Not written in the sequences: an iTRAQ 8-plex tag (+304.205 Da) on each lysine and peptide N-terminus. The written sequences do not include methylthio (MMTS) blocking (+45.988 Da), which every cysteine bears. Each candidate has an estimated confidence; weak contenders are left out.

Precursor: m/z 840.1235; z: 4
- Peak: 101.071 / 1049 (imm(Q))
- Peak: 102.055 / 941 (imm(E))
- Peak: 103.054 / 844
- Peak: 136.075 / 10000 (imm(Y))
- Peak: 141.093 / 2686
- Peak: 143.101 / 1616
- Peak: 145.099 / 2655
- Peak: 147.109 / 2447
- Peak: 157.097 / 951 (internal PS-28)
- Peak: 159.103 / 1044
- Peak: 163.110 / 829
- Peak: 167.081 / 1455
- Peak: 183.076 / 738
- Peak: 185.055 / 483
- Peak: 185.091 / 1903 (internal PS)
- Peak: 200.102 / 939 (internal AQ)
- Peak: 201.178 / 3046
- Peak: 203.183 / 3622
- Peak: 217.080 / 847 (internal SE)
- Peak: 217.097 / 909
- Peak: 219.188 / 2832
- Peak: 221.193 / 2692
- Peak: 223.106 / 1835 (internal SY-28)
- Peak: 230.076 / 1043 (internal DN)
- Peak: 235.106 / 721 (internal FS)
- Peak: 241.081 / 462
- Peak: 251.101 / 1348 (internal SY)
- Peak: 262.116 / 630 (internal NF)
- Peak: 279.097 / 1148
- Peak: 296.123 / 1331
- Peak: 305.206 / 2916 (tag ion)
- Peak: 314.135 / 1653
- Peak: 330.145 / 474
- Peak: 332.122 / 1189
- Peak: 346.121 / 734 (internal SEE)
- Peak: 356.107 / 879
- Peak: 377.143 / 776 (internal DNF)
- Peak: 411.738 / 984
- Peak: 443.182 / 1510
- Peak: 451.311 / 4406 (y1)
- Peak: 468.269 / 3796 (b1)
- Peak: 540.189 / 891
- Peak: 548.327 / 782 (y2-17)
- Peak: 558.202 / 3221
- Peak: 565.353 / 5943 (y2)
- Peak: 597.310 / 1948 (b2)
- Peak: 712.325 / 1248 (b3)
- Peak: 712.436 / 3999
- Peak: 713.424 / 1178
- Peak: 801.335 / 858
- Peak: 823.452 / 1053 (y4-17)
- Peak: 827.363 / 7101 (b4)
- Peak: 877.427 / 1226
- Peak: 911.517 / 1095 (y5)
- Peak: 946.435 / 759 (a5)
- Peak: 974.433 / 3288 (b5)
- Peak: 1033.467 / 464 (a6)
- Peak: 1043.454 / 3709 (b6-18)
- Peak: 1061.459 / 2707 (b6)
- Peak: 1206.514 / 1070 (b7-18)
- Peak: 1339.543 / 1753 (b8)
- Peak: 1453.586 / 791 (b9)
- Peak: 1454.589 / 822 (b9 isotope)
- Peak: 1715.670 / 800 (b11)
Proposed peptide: YEDDFSYDNFDPSEEDSSAQFNK - very high
Modified residues: only the fixed ones; Molecular formula: C133[13C]14H205N33[15N]2O55; Precursor error: -2.4 ppm; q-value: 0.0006; Protein: ADP-ribose pyrophosphatase, mitochondrial (NUDT9, A0A0V1FPS7); Protein positions: 1097-1119; Precursor neutral mass: 3356.465 Da; Residues the ladder does not order: Y7-D8, F10-D11, P12-S18, A19-F21

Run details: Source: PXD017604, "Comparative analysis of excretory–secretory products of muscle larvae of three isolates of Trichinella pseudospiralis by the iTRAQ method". The biological material was derived from Trichinella pseudospiralis. Recorded for this sample: material: excretory-secretory products of muscle larvae; time: muscle larva stage; isolates mixed: USA, Australia, Russia (2 channels each). Proteins were proteolysed with trypsin. What were the spectra measured on? Q Exactive.